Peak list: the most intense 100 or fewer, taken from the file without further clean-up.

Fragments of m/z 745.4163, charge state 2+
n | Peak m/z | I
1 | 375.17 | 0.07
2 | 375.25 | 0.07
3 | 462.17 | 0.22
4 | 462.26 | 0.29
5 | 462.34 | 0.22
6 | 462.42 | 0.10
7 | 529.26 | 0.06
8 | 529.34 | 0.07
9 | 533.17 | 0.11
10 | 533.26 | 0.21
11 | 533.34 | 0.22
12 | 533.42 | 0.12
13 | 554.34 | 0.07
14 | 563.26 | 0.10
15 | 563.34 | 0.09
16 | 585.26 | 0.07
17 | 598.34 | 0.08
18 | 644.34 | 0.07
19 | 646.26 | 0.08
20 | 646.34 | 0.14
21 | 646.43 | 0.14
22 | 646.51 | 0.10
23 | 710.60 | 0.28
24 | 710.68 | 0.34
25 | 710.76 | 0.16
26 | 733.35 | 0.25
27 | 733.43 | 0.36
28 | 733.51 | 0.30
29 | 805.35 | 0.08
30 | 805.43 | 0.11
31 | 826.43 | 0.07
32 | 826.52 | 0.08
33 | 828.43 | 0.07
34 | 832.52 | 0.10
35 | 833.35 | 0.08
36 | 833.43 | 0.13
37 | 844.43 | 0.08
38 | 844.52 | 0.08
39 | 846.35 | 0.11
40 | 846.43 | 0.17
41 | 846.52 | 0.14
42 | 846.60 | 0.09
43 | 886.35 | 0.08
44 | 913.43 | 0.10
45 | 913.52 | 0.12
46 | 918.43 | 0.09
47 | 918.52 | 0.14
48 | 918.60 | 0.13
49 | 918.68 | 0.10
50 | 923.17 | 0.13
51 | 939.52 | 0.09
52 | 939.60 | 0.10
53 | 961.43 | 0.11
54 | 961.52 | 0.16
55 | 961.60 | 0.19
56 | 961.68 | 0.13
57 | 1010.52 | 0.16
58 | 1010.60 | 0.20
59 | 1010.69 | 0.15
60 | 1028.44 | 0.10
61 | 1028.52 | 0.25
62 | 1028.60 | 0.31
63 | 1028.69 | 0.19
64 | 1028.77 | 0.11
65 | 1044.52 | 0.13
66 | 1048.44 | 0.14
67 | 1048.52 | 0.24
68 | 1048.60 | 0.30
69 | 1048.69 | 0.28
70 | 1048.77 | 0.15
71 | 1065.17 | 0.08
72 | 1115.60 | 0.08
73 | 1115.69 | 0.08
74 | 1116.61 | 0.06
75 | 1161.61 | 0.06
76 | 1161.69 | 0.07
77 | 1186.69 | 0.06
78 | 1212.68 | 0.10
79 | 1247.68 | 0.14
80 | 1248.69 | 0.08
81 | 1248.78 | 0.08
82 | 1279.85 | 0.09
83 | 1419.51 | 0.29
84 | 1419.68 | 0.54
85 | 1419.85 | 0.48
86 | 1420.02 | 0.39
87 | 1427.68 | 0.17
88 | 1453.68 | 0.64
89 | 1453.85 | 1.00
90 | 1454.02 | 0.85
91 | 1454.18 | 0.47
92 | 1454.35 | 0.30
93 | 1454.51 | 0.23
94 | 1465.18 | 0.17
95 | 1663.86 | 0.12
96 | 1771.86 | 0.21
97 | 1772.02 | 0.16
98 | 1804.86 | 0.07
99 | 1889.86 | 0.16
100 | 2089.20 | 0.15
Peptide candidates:
#1 GAISLSDISLASTVR (confidence 90%)
Modified residues: none
Chemical formula: C63H112N18O23
Calculated monoisotopic mass: 1488.8148 Da
Bonds covered: 9 of 14
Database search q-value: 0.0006
Source protein: Translation initiation factor IF-2 (infB, Q6MTQ0)
Residues: 457-471
Precursor neutral mass: 1488.818 Da
Specificity: one end was not made by the enzyme
Order taken from the database: G1-S4, T13-R15
Peak annotations: {"375.17": "y3", "462.26": "y4", "529.34": "b6", "533.34": "y5", "644.34": "b7", "646.34": "y6", "733.43": "y7", "826.52": "b9-H2O", "828.43": "y8-H2O", "844.52": "b9", "846.43": "y8", "939.60": "b10-H2O", "961.60": "y9", "1010.60": "b11-H2O", "1028.60": "b11", "1048.60": "y10", "1115.60": "b12", "1161.69": "y11"}

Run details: The study's record names Mycoplasmoides genitalium G37 and Mycoplasma mycoides subsp. capri str. GM12. Recorded for this sample: strain: JCVI-Syn3A; material: membrane-enriched cell fraction; genotype: synthetic minimal genome; medium: SP4 medium with 3 mg/mL maltose; time: stationary phase; extract: trypsin/Lys-C digest, C18 cleanup. The protease used was trypsin. Spectra from LTQ Orbitrap Velos Pro. The fragment scans are low resolution (about ±0.5 m/z).